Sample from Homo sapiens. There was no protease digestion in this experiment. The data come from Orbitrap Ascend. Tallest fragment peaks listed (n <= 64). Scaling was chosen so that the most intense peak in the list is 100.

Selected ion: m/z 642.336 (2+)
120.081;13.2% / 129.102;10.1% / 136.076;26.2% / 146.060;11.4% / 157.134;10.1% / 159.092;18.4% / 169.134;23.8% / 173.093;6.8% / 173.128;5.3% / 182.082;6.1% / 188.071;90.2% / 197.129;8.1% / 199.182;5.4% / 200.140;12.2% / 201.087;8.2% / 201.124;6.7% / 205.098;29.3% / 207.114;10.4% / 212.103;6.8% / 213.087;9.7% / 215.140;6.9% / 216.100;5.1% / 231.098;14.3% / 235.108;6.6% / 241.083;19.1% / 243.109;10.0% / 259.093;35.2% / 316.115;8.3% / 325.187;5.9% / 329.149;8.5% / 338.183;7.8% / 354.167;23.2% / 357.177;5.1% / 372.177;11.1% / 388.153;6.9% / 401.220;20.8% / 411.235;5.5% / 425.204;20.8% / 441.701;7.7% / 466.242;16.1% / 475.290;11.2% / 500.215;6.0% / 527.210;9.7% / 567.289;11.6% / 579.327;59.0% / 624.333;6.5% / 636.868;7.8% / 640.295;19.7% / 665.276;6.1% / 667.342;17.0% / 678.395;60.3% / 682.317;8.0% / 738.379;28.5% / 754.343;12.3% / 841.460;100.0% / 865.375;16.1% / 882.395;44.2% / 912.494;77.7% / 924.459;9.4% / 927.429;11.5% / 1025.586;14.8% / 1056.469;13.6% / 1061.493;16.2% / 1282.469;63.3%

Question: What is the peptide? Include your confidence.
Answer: EELAYVIQRY
Estimated probability: 0.99

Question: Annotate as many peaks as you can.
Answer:
mz,ion
182.08,y1
338.18,y2
466.24,y3
579.33,y4
678.40,y5
841.46,y6
912.49,y7
1025.59,y8
259.09,b2
372.18,b3
241.08,b2-H2O
354.17,b3-H2O
425.20,b4-H2O
231.10,a2
207.11,AY-CO internal
235.11,AY internal
136.08,imm. Y
Likely interfering peptide: AEDPNLNQPVW, 2+, precursor 641.81. Ions: b2 201.09, y1 205.10, b3 316.12, y3 401.22, b5 527.21, b6 640.30, b7 754.34, b8 882.40